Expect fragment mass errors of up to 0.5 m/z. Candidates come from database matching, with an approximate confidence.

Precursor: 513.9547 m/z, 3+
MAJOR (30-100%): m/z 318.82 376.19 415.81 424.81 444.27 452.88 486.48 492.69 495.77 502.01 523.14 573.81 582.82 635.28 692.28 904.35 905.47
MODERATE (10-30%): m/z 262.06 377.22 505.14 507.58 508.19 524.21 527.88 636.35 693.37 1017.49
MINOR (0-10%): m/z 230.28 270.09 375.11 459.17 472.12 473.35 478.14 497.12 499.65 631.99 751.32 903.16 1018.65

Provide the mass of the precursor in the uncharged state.
1538.842 Da, obtained as 3 × (m/z − 1.00728).

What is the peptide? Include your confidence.
(tmt)-ELYGPDLM(ox)K(tmt) 0.99

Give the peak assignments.
523.14 → y2
376.19 → y1
582.82 → b8++
904.35 → b6
452.88 → b6++
692.28 → b4
424.81 → y5++
318.82 → y3++
573.81 → b8-H2O++
635.28 → b3
444.27 → a2
508.19 → precursor-H2O+++
505.14 → y2-H2O
636.35 → y3
524.21 → y2 isotope
262.06 → y2++
377.22 → y1 isotope
693.37 → b4 isotope
1017.49 → b7
751.32 → y4
472.12 → b2
1018.65 → b7 isotope

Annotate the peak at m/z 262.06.
Ion y2++ is the peak at m/z 262.06: the last 2 residues (MK), charge 2+.

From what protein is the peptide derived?
Replication factor C subunit 2 (RFC2, P40348), residues 81 to 89.

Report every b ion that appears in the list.
b2, b3, b4, b6, b7 and b8.